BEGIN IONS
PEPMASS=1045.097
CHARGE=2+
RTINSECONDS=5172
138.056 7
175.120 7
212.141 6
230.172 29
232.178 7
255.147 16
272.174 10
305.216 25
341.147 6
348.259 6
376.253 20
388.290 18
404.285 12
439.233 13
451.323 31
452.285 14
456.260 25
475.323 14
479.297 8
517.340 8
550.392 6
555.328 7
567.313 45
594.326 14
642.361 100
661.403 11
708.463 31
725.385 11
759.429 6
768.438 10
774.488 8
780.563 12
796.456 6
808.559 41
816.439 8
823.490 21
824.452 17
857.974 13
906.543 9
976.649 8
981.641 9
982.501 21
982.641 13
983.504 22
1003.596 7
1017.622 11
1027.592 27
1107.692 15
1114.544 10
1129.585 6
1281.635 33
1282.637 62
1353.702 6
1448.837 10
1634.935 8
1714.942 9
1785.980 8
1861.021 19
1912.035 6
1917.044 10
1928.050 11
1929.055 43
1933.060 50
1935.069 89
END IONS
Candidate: (+304.21)-AK(+304.21)PAMPQDSVPSPR, probability 99%
PTMs: a TMTpro tag on the N-terminus and a TMTpro tag on K2
Monoisotopic mass: 2088.1647 Da
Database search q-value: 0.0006
Taxon: Mus musculus
Fragment matches:
- y1, 175.120
- y2, 272.174
- y4, 456.260
- y5, 555.328
- y6, 642.361
- y9, 982.501
- y12, 1281.635
- b1, 376.253
- b2, 808.559
- b4, 976.649
- b5, 1107.692
- y2-NH3, 255.147
- y4-NH3, 439.233
- b9-NH3++, 759.429
- a1, 348.259
- a2, 780.563
- internal PQD, 341.147
- whole tag, 305.216
- y9 M+1, 983.504

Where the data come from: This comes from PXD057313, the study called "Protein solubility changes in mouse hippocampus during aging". The sample was obtained from Mus musculus. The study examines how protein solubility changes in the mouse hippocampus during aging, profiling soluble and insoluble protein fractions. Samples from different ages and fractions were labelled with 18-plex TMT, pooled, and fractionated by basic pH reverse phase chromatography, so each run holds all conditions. The protein sample was treated with trypsin for digestion. Acquisition details: instrument Orbitrap Exploris 480, fragmentation HCD.